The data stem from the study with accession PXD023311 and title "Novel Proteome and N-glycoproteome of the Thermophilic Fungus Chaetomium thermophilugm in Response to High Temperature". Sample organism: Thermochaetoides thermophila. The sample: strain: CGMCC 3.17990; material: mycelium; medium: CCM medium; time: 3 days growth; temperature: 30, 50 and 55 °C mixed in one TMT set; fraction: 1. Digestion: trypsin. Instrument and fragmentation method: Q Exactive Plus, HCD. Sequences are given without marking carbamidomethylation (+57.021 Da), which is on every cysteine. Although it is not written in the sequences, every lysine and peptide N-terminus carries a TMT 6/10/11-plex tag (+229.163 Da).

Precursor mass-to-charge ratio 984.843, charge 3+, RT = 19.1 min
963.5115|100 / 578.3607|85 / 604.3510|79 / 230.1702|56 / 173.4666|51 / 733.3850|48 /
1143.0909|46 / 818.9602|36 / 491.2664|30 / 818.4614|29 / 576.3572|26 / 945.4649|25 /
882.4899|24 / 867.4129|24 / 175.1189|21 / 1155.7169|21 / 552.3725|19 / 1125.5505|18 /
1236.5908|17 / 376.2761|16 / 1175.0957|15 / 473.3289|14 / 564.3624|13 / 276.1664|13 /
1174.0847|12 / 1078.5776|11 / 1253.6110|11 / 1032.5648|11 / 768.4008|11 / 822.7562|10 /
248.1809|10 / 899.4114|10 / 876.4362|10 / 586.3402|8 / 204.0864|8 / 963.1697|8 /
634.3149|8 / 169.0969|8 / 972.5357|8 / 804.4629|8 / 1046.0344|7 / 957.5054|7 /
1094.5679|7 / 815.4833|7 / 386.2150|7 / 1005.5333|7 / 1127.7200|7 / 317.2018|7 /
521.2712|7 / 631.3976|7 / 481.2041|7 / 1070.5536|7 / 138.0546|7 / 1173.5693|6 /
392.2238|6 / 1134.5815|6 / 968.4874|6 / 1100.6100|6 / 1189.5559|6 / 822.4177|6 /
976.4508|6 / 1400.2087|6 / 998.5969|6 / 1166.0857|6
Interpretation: SSSLPPKPPGGGDQPM[+15.9949]PDVGATETR - 90%
Modifications: oxidation on M16; Theoretical neutral mass: 2951.5064 Da; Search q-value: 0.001; Measured neutral mass: 2951.507 Da
Peaks accounted for:
963.5115|100 "precursor-CH4SO+++" / 578.3607|85 "b7++" / 604.3510|79 "b4+" / 230.1702|56 "cleaved tag" / 173.4666|51 "unassigned" / 733.3850|48 "y7+" /
1143.0909|46 "y21-CH4SO++" / 818.9602|36 "b13++ M+1" / 491.2664|30 "b3+" / 818.4614|29 "b13++" / 576.3572|26 "a4+" / 945.4649|25 "y9+" /
882.4899|24 "b14++" / 867.4129|24 "y18-CH4SO++" / 175.1189|21 "y1+" / 1155.7169|21 "b7+" / 552.3725|19 "PPK internal" / 1125.5505|18 "y11-CH4SO+" /
1236.5908|17 "unassigned" / 376.2761|16 "unassigned" / 1175.0957|15 "y21++" / 473.3289|14 "unassigned" / 564.3624|13 "unassigned" / 276.1664|13 "y2+" /
1174.0847|12 "unassigned" / 1078.5776|11 "unassigned" / 1253.6110|11 "y12-CH4SO+" / 1032.5648|11 "unassigned" / 768.4008|11 "unassigned" / 822.7562|10 "unassigned" /
248.1809|10 "unassigned" / 899.4114|10 "y18++" / 876.4362|10 "unassigned" / 586.3402|8 "b4-H2O+" / 204.0864|8 "unassigned" / 963.1697|8 "unassigned" /
634.3149|8 "y6+" / 169.0969|8 "unassigned" / 972.5357|8 "unassigned" / 804.4629|8 "unassigned" / 1046.0344|7 "unassigned" / 957.5054|7 "unassigned" /
1094.5679|7 "unassigned" / 815.4833|7 "unassigned" / 386.2150|7 "unassigned" / 1005.5333|7 "unassigned" / 1127.7200|7 "a7+" / 317.2018|7 "b1+" /
521.2712|7 "unassigned" / 631.3976|7 "unassigned" / 481.2041|7 "PPGGGD internal" / 1070.5536|7 "unassigned" / 138.0546|7 "unassigned" / 1173.5693|6 "unassigned" /
392.2238|6 "unassigned" / 1134.5815|6 "unassigned" / 968.4874|6 "unassigned" / 1100.6100|6 "unassigned" / 1189.5559|6 "y11+" / 822.4177|6 "unassigned" /
976.4508|6 "unassigned" / 1400.2087|6 "unassigned" / 998.5969|6 "unassigned" / 1166.0857|6 "y21-H2O++"